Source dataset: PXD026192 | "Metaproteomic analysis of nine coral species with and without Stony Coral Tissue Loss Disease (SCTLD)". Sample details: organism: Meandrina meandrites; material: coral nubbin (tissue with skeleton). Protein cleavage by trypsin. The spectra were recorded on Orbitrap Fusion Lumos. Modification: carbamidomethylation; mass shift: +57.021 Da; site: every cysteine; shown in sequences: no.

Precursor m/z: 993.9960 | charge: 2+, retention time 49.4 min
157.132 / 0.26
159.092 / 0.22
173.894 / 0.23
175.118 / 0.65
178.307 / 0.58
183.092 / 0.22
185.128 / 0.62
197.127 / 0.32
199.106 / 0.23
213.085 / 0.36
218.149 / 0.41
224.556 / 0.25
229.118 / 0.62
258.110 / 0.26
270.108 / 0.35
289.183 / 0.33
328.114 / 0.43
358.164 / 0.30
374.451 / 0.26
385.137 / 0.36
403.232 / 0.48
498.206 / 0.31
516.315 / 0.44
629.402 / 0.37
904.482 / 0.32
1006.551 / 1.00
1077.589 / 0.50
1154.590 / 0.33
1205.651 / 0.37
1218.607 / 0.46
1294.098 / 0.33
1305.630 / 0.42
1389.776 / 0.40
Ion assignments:
157.132 a2
185.128 b2
218.149 y2
270.108 int. GPD
289.183 y3
328.114 int. PDD
403.232 y4
516.315 y5
629.402 y6
904.482 y8
1218.607 y11
1305.630 y12
Peptide: LALGPDDSDAQQM[Oxidation]LLNAAK
Certainty: 99%
Calculated monoisotopic mass: 1985.9728 Da; Error: +2.3 ppm; Backbone bonds with an ion: 9 of 18; Observed mass: 1985.977 Da; Order not shown by the fragments: L1-A2, L3-D7, D9-Q11, Q12-M13, A18-K19